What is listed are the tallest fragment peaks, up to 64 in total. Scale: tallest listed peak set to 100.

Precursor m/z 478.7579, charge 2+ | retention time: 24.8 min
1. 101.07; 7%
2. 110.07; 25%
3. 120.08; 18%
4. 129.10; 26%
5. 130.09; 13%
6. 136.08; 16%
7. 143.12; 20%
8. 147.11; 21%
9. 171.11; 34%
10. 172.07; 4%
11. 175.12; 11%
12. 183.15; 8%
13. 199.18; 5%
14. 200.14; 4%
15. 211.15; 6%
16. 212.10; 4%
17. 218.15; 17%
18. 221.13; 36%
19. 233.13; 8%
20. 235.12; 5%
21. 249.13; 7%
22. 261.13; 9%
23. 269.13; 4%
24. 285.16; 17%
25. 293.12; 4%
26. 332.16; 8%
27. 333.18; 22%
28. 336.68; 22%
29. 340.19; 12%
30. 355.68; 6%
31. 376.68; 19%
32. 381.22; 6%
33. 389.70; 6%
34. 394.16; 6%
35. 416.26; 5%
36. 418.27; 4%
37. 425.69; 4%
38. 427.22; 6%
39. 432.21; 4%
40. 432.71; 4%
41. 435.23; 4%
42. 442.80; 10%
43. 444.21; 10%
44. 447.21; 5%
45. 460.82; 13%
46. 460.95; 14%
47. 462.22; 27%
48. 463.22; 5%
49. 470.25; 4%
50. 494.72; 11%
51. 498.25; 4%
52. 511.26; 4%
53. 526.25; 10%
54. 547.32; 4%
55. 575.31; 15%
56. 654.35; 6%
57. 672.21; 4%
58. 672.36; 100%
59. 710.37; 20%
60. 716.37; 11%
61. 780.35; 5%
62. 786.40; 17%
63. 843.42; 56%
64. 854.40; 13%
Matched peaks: 129.10: y1-H2O, 130.09: y1-NH3, 143.12: a2, 147.11: y1, 171.11: b2, 172.07: int(GN), 183.15: int(PL-CO), 211.15: int(PL), 212.10: int(NP), 269.13: int(GNP), 285.16: b3, 333.18: y3, 336.68: y6^2, 340.19: int(PLE), 444.21: y4-H2O, 462.22: y4, 526.25: int(PLEGE), 575.31: y5, 654.35: y6-H2O, 672.36: y6, 786.40: y7, 843.42: y8
Candidate: LGNPLEGEK
Probability correct: 0.99
Mods: none; Formula: C41H69N11O15; Precursor mass error: +4.0 ppm; Share of listed intensity explained: 54%; Cleavages seen: 7 of 8; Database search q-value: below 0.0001; Protein: L-lactate dehydrogenase (cytochrome) (CYB2, P00175); Position in protein: 282-290; Measured neutral mass: 955.501 Da

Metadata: Material from Saccharomyces cerevisiae was analysed. Sample conditions: material: mitochondria; genotype: wild type; method: Orbitrap Exploris 480, DDA positive mode. Proteins were proteolysed with trypsin. Fragment ions were generated by HCD.